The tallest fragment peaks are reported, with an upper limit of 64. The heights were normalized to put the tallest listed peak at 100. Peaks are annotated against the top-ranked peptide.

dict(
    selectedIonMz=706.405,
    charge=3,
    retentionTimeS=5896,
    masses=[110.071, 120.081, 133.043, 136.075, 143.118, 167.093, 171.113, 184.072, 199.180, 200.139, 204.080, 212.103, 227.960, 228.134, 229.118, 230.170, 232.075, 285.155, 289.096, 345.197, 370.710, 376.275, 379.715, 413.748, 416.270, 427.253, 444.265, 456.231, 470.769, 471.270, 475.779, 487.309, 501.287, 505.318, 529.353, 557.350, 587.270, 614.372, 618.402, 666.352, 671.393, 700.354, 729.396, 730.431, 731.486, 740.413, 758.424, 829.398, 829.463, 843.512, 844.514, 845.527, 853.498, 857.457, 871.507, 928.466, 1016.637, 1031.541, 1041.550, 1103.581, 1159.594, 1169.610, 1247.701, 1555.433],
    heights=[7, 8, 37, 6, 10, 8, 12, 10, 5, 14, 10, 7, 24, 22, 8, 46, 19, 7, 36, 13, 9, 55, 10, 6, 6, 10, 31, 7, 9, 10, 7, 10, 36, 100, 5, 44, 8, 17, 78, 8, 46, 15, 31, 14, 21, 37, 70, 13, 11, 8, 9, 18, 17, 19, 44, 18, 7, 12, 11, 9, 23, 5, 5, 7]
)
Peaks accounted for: 376.28 [y1]; 505.32 [y2]; 618.40 [y3]; 731.49 [y4]; 845.53 [y5]; 345.20 [b1]; 444.27 [b2]; 557.35 [b3]; 671.39 [b4]; 758.42 [b5]; 871.51 [b6]; 1031.54 [b7]; 1159.59 [b9]; 487.31 [y2-18]; 740.41 [b5-18]; 853.50 [b6-18]; 416.27 [a2]; 529.35 [a3]; 730.43 [a5]; 843.51 [a6]; 143.12 [GL-28 internal]; 171.11 [GL internal]; 200.14 [IN-28 internal]; 204.08 [C[Carbamidomethyl]A-28 internal]; 228.13 [IN internal]; 232.08 [C[Carbamidomethyl]A internal]; 285.16 [GLN internal]; 289.10 [C[Carbamidomethyl]AG internal]; 133.04 [Imm-C(cam)]; 230.17 [cleaved tag]; 844.51 [a6 M+1]
Top candidate: [TMT6plex]-DVINSIC[Carbamidomethyl]AGLNLIEK[TMT6plex]
Probability: 99%
Modifications: a TMT 6/10/11-plex tag on the N-terminus, carbamidomethylation on C7 and a TMT 6/10/11-plex tag on K15
Molecular formula: C87[13C]8H163N21[15N]2O28S
Explained intensity: 70%
Bonds covered: 13 of 14
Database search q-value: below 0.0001
Precursor neutral mass: 2116.193 Da
Order not shown by the fragments: A8-G9

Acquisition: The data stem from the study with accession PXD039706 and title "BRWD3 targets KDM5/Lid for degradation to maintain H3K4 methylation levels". Source species: Drosophila melanogaster. Experimental condition: material: embryos; time: 18-24 h after egg laying; extract: anti-HA immunoprecipitation; mixed conditions: BRWD3-HA IP and Oregon-R control IP, 3 replicates each. Enzyme: trypsin. Tandem mass spectra were obtained on Orbitrap Fusion by means of HCD fragmentation.